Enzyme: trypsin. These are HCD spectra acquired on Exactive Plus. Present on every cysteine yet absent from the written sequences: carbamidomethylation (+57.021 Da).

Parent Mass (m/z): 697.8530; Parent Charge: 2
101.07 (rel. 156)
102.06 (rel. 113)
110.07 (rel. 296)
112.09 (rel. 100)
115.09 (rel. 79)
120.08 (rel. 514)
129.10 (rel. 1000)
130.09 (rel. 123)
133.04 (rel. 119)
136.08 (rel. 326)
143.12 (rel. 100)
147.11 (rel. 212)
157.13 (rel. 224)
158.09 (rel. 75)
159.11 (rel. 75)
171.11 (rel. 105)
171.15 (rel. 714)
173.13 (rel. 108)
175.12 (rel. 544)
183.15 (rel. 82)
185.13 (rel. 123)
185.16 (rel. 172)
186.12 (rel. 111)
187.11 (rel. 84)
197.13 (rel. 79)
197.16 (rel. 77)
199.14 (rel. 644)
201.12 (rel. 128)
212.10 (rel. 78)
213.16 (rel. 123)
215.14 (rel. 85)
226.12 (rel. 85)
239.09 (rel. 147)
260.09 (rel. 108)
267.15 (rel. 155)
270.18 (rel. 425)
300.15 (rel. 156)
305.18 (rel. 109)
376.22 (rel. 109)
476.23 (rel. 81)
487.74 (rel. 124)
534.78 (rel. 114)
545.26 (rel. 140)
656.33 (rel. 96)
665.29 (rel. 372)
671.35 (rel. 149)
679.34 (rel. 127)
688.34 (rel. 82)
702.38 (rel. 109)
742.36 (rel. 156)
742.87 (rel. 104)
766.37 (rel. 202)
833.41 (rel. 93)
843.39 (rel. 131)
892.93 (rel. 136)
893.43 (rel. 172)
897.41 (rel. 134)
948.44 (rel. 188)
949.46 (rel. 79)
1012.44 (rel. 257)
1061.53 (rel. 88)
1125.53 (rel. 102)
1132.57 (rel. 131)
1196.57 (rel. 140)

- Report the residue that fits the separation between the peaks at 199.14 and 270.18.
  Here the gap is 71.04, a match for alanine (A) with its residue mass of 71.04.

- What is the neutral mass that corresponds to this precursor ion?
  Result 1393.691 Da; calc: (m/z − 1.00728) × 2.

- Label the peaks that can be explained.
  147.11 y1 | 305.18 y3 | 376.22 y4 | 679.34 y7 | 766.37 y8 | 897.41 y9 | 1012.44 y10 | 1125.53 y11 | 1196.57 y12 | 199.14 b2 | 270.18 b3 | 129.10 y1-18 | 130.09 y1-17 | 833.41 y9-64 | 948.44 y10-64 | 1061.53 y11-64 | 1132.57 y12-64 | 171.15 a2 | 300.15 internal ALD

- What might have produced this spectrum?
  VVALDMSGM(ox)VAGTK
Conf.: very high

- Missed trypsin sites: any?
  Missed sites: 0.

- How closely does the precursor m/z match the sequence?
  The error is -2.2 ppm relative to the theoretical m/z of 697.8545.

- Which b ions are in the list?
  b2 and b3.

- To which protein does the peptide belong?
  ATPases with chaperone activity, ATP-binding subunit (Moth_0162, Q2RM39), residues 270 to 283; number of other genes with the same peptide: 1.